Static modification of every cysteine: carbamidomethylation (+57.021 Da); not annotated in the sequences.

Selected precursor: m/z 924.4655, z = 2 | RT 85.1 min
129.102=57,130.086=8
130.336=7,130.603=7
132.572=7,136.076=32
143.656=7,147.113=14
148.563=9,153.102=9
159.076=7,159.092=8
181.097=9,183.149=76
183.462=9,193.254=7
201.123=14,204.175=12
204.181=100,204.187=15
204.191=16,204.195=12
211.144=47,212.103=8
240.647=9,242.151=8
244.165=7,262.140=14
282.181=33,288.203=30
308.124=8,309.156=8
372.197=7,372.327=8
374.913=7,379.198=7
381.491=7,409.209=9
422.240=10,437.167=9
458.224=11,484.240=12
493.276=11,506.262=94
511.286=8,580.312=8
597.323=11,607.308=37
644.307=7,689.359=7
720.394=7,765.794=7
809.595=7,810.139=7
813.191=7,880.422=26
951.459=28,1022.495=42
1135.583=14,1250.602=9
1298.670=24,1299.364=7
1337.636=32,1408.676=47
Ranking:
#1 AGTPIASDIAACITPFDK | secure, 99%
PTMs: only the fixed ones
Elemental formula: C81H130N20O27S
Theoretical neutral mass: 1846.9135 Da
Error: +1.6 ppm
Matched intensity: 48%
Measured neutral mass: 1846.916 Da
Assigned peaks: 129.102 is y1-H2O, 130.086 is y1-NH3, 147.113 is y1, 212.103 is b3-H2O, 262.140 is y2, 282.181 is internal PIA, 309.156 is b4-H2O, 409.209 is y3, 422.240 is b5-H2O, 484.240 is internal PIASD, 493.276 is b6-H2O, 506.262 is y4, 511.286 is b6, 580.312 is b7-H2O, 597.323 is internal PIASDI, 607.308 is y5, 720.394 is y6, 880.422 is y7, 951.459 is y8, 1022.495 is y9, 1135.583 is y10, 1250.602 is y11, 1337.636 is y12, 1408.676 is y13

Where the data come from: Protein cleavage by trypsin. The data come from Q Exactive.